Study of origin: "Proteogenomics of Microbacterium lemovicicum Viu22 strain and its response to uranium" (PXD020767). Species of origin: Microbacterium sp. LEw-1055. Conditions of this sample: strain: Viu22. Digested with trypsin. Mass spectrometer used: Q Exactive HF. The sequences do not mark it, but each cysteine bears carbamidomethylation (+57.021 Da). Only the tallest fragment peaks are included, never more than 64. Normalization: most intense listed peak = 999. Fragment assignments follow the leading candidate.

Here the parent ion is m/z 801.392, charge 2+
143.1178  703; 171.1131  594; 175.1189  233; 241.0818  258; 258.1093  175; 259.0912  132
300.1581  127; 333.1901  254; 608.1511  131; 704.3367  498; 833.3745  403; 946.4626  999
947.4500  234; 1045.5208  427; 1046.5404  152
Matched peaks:
y9	946.4626
a2	143.1178
b2	171.1131
y7	704.3367
y10	1045.5208
y8	833.3745
int EE-H2O	241.0818
y3	333.1901
y1	175.1189
int EQ	258.1093
int EE	259.0912
b3	300.1581
Matches: {"GLEEQVIEAANDASR": "99%"}
Mods: none
Chemical formula: C65H108N20O27
Calculated monoisotopic mass: 1600.7693 Da
Backbone bonds with an ion: 8 of 14